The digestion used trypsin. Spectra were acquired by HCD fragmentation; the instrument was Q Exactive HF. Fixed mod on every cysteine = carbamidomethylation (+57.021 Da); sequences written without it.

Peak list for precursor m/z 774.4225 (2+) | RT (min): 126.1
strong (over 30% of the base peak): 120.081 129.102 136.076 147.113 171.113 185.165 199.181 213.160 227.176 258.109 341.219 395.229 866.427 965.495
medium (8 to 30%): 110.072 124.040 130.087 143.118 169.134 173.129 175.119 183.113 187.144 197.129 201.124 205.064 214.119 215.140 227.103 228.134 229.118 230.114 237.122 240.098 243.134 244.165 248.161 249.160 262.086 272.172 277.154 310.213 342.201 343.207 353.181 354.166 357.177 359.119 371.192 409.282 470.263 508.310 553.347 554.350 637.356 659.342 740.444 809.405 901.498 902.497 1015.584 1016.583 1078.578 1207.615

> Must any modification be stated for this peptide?
None.

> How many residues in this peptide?
Length: 14 residues.

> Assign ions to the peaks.
147.113 y1 +K
248.161 y2 +T
395.229 y3 +F
508.310 y4 +I
637.356 y5 +E
809.405 y7 +GD
866.427 y8 +G
965.495 y9 +V
1078.578 y10 +L
1207.615 y11 +E
213.160 b2 +LV
341.219 b3 +Q
470.263 b4 +E
129.102 y1-H2O
130.087 y1-NH3
659.342 y12-H2O²⁺
185.165 a2
214.119 int VGG
342.201 int ELV
353.181 int QEL-H2O
357.177 int VQE
359.119 int GGDE
371.192 int QEL
120.081 immonium F

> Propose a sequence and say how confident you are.
LVQELVGGDEIFTK 99%